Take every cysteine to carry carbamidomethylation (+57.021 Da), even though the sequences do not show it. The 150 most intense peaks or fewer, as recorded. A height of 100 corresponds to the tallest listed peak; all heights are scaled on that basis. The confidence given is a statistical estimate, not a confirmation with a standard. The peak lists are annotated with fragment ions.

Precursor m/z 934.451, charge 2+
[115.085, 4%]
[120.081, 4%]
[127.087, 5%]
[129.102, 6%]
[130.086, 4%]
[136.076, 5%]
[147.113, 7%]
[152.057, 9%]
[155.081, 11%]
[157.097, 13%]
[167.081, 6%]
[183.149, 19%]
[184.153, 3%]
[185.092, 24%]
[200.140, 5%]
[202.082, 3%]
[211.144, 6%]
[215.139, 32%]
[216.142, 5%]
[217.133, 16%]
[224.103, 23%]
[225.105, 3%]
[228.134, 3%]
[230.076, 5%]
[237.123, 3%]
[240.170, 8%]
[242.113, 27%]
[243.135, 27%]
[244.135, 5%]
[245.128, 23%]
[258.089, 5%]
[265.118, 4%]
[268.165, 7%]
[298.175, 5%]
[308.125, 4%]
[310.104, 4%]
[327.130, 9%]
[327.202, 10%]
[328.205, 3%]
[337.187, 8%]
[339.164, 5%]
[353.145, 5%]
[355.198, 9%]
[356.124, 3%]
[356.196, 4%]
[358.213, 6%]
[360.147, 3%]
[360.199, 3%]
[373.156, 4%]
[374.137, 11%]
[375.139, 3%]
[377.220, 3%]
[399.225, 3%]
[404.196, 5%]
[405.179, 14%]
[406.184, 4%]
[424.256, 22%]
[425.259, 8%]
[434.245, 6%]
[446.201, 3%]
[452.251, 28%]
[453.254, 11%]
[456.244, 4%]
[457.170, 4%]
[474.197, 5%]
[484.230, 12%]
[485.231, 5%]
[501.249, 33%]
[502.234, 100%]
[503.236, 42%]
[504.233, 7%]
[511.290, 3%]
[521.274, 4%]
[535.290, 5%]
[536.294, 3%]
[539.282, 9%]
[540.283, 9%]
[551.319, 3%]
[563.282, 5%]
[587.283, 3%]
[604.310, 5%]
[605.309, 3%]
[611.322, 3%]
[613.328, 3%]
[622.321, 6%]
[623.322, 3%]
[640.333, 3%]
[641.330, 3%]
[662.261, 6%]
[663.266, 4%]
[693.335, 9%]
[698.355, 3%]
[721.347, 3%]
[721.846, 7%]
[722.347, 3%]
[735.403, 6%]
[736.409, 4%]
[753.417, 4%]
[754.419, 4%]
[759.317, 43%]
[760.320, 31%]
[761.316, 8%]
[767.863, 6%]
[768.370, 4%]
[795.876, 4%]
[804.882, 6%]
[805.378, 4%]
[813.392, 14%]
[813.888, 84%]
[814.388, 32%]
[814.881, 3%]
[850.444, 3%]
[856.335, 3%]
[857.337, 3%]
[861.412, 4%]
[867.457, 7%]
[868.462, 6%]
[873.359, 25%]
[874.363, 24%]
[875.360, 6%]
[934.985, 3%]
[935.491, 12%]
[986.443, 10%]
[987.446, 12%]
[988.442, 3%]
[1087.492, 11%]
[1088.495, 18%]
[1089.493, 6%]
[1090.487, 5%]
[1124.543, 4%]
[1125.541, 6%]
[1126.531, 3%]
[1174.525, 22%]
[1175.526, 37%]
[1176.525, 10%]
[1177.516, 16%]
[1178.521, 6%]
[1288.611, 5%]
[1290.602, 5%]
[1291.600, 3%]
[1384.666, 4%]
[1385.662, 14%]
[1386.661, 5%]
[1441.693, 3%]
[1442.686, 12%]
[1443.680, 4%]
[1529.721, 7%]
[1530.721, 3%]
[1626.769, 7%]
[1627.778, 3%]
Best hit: unassigned
Precursor neutral mass: 1866.887 Da

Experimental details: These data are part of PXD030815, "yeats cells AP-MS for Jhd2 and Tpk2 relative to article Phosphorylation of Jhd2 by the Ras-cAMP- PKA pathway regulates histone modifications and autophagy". Organism(s): Saccharomyces cerevisiae. Sample conditions: material: affinity-purified protein complexes from cell lysate; medium: YPD rich medium; time: grown to OD600 1.0; extract: anti-FLAG or IgG bead affinity purification, on-bead trypsin digest. Digested with trypsin. MS/MS on Q Exactive HF, fragmentation by HCD.